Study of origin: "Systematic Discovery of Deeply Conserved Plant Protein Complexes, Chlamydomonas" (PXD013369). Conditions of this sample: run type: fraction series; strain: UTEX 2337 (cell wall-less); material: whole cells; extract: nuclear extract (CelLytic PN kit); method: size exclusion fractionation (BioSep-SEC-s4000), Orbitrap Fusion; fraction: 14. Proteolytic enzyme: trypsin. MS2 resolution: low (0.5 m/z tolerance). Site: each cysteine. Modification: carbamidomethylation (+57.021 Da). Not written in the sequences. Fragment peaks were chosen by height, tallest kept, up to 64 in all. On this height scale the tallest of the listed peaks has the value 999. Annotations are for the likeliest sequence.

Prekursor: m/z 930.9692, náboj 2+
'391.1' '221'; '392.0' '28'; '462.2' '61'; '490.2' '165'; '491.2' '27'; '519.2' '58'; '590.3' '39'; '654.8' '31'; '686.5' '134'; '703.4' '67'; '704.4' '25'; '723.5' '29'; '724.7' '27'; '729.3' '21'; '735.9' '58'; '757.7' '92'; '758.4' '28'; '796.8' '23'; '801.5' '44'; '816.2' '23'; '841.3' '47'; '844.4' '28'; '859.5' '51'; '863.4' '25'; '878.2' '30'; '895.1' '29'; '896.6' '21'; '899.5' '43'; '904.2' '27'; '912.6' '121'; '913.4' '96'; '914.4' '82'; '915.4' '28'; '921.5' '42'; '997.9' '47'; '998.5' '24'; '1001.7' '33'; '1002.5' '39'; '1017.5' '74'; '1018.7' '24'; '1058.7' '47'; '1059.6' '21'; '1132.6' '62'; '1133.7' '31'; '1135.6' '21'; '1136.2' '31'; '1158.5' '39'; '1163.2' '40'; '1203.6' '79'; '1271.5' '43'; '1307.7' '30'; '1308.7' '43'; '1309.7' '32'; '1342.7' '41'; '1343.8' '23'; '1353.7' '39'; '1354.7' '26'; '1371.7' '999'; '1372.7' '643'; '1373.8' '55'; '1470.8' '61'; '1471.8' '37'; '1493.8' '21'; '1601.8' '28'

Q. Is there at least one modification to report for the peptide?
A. No modification to report.

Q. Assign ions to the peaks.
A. y5 (519.2), y6 +A (590.3), y7 +L (703.4), y9 +GV (859.5), y11 +GT (1017.5), y12 +D (1132.6), y13 +A (1203.6), y15 +PA (1371.7), y15²⁺ (686.5), y16 +V (1470.8), y16²⁺ (735.9), y17 +M (1601.8), y17²⁺ (801.5), b3 +CVM (391.1), b4 +V (490.2), b7 +PAA (729.3), b8 +D (844.4), b10 +GT (1002.5), b12 +GV (1158.5), b13 +L (1271.5), b14 +A (1342.7), y15-H2O (1353.7), b3 iso1 (392.0), b4 iso1 (491.2), y7 iso1 (704.4), y11 iso1 (1018.7), y12 iso1 (1133.7), b14 iso1 (1343.8), y15 iso1 (1372.7), y16 iso1 (1471.8)

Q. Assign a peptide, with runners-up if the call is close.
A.
1) CVMVPAADGTGVLAGSSIR [0.99]

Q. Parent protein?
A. Uncharacterized protein (CHLRE_16g659950v5, A8J8M5), residues 597 to 615 (shared; other genes: 1).

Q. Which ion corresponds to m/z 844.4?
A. That's b8 at m/z 844.4, in other words the first 8 residues (CVMVPAAD), charge 1+.

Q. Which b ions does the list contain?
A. b3, b4, b7, b8, b10, b12, b13 and b14.